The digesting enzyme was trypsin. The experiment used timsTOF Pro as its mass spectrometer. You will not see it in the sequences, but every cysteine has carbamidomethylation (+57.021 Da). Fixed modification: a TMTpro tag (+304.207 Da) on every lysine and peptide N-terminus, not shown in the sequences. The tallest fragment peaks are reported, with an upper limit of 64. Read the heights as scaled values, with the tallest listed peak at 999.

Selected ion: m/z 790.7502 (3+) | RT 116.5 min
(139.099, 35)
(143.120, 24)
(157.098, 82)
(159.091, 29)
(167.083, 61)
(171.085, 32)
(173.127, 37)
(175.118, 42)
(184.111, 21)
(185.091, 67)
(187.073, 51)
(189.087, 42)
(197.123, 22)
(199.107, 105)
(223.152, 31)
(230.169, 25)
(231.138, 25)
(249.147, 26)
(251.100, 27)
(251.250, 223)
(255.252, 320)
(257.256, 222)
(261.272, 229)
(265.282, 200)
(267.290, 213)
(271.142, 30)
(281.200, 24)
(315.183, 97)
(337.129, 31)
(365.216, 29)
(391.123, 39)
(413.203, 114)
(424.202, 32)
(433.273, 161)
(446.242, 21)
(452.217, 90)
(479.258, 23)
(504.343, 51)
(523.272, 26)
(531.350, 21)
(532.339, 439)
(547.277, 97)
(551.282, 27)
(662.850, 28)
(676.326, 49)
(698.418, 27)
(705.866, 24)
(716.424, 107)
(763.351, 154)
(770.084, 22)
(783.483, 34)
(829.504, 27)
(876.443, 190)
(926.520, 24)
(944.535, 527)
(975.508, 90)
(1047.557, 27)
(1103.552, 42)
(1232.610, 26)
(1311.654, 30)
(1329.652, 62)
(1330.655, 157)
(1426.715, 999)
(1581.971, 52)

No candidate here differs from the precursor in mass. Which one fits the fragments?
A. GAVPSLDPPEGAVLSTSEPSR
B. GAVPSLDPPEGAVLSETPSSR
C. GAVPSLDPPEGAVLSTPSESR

Best fit: B
b and y ions matched in the spectrum: 14 for A, 16 for B and 14 for C.

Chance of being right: 99%
Explained peaks:
y1: 175.12
y4: 446.24
y5: 547.28
y6: 676.33
y7: 763.35
y8: 876.44
y9: 975.51
y11: 1103.55
y12: 1232.61
y13: 1329.65
y14: 1426.72
b2: 433.27
b3: 532.34
b5: 716.42
b6: 829.50
b7: 944.54
y9-H2O++: 479.26
y13-H2O: 1311.65
b5-H2O: 698.42
b7-H2O: 926.52
a3: 504.34
int PS-CO: 157.10
int PS-H2O: 167.08
int PS: 185.09
int TP: 199.11
int PSLD: 413.20
int PPEGAV: 551.28